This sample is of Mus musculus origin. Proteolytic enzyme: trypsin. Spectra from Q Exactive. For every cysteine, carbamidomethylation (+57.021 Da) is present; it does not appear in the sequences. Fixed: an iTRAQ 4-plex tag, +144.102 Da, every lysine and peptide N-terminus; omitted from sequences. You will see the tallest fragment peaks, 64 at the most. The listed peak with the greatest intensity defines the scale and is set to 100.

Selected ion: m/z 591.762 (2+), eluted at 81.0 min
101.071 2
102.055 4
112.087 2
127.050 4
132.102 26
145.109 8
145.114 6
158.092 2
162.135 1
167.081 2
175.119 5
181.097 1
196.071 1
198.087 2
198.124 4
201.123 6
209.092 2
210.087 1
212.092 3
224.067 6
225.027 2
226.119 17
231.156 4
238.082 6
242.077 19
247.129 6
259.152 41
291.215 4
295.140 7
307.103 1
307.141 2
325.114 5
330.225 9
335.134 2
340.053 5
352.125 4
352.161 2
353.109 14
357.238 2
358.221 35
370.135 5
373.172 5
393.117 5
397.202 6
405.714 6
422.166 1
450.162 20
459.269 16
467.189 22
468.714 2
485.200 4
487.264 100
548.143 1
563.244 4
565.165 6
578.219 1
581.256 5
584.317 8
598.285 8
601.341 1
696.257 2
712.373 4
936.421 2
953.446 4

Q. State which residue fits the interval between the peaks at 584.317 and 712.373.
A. The difference is 128.056, which corresponds to glutamine (Q), residue mass 128.059.

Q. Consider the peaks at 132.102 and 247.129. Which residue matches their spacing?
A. The distance between the peaks is 115.027, which fits the residue mass of aspartate (D), 115.027.

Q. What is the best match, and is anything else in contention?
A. NVEPQS[Phospho]GDL, probability 99%

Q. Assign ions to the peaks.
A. imm(Q) at 101.071; imm(E) at 102.055; y1 at 132.102; tag ion at 145.109; int PQ-28 at 198.124; int S[Phospho]G at 225.027; int PQ at 226.119; a1 at 231.156; y2 at 247.129; b1 at 259.152; a2 at 330.225; int S[Phospho]GD at 340.053; b2 at 358.221; y4-98 at 373.172; int PQS[Phospho] at 393.117; a3 at 459.269; b3 at 487.264; int PQS[Phospho]GD at 565.165; b4 at 584.317; y6-98 at 598.285; y6 at 696.257; b5 at 712.373; b8-98 at 953.446

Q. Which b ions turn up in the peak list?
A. b1, b2, b3, b4 and b5.

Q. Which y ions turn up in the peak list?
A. y1, y2 and y6.

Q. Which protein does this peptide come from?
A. Sorting nexin-29 (Snx29, Q9D3S3), residues 810 to 818.